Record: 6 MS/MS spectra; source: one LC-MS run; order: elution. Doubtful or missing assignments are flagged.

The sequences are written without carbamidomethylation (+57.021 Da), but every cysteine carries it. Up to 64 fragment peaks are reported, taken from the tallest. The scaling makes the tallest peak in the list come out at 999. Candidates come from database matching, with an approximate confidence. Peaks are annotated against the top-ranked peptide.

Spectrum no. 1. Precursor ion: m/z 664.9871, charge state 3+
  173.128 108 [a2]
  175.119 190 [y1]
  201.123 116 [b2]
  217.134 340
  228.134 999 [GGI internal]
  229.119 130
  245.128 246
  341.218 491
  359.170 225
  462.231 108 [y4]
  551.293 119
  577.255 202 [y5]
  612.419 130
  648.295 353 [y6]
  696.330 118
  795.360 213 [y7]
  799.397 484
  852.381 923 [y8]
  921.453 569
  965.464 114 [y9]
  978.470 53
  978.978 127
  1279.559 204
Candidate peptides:
- SLPQQDGGIMLGFADDATR with an M+1 precursor | 0.70
- SLPQQDGAVMLGFADDATR with an M+1 precursor | 0.20

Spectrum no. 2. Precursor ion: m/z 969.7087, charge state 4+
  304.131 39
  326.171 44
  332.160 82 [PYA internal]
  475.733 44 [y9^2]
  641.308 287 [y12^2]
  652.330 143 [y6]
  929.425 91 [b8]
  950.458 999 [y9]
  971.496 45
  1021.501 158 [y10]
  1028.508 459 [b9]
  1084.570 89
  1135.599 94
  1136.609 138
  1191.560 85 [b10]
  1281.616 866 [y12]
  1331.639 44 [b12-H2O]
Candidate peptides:
- FLHVSTDEVYGTLGPNDPAFTETTPYAPNSPYSASK with an M+2 precursor | 0.55

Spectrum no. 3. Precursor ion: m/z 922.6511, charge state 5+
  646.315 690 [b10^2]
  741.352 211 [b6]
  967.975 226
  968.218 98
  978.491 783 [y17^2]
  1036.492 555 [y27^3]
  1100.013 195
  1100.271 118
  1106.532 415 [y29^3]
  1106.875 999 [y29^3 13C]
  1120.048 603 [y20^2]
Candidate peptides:
- VIEHFDVHWQPLPDYNLEHPADPFRPYGTTPGHALEWAR with an M+1 precursor | 0.55

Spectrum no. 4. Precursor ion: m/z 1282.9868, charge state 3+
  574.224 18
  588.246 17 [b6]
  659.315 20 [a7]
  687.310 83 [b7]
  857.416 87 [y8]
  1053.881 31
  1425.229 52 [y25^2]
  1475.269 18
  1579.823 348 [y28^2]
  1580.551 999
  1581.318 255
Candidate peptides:
- ALADCGVPLVGLDPAMTLVYRQEYQKVPGLEGCPK with an M+2 precursor | 0.60

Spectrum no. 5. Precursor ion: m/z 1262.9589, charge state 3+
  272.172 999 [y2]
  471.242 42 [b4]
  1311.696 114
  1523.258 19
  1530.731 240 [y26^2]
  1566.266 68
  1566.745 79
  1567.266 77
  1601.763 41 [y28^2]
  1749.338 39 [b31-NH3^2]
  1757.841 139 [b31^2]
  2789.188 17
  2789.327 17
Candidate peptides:
- ELLDLAAPDVLFMHCLPAHRGEEISQDLLDDPR with an M+1 precursor | 0.60

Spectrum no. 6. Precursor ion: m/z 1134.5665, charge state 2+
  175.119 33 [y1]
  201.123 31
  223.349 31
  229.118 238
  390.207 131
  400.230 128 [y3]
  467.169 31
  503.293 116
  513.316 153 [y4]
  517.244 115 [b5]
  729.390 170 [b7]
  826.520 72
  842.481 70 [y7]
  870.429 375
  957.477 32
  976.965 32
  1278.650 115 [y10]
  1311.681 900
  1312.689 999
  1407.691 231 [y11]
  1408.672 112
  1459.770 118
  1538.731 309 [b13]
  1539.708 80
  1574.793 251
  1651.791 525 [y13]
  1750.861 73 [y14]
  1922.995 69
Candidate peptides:
- SQMGLVLMESYWITDLPQR with an M+1 precursor | 0.85
- SQMGLVLMESYWLTDLPQR with an M+1 precursor | 0.15

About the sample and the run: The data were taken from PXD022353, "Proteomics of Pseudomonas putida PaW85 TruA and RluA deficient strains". Species: Pseudomonas putida KT2440. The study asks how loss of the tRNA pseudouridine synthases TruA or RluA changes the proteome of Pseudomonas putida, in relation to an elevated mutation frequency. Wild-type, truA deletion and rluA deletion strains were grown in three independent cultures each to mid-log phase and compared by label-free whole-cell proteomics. Recorded for this sample: strain: PaW85 (KT2440 isogenic); material: whole cells; genotype: rluA deletion; medium: M9 glucose + casamino acids; time: mid-log phase. Peptides were produced with trypsin as the protease. Measured on LTQ Orbitrap XL.